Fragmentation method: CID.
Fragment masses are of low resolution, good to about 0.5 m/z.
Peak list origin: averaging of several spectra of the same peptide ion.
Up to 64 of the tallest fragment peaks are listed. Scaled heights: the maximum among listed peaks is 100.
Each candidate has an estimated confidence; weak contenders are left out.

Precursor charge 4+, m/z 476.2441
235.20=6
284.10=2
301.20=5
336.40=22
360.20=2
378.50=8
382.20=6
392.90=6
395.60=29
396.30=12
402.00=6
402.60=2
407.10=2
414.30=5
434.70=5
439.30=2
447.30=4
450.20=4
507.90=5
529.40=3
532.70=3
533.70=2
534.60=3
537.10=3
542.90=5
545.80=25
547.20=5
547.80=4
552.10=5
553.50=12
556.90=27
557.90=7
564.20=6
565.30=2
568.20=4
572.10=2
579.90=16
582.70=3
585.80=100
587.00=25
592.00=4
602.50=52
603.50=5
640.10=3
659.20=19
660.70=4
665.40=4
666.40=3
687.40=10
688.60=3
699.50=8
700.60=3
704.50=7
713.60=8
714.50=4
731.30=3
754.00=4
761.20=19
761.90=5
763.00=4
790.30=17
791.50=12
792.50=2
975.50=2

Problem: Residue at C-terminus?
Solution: K, lysine.

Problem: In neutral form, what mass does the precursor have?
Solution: The expression (m/z − 1.00728) × 4 evaluates to 1900.947 Da.

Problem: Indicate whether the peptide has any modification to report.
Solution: No, none.

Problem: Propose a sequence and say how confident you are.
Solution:
* FPHFGILYHPESVGSSK	high

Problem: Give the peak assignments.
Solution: 564.20 [y6] | 790.30 [y8] | 395.60 [y8²⁺] | 545.80 [y10²⁺] | 602.50 [y11²⁺] | 659.20 [y12²⁺] | 687.40 [y13²⁺] | 761.20 [y14²⁺] | 553.50 [y15³⁺] | 585.80 [y16³⁺] | 382.20 [b3] | 975.50 [b8] | 556.90 [b9²⁺] | 713.60 [b12²⁺] | 360.20 [y4-H2O] | 568.20 [b5-H2O] | 565.30 [y6+i]

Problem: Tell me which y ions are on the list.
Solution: y6, y8, y10, y11, y12, y13, y14, y15 and y16.

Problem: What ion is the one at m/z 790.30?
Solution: At m/z 790.30 the ion is y8, which denotes the last 8 residues (PESVGSSK), charge 1+.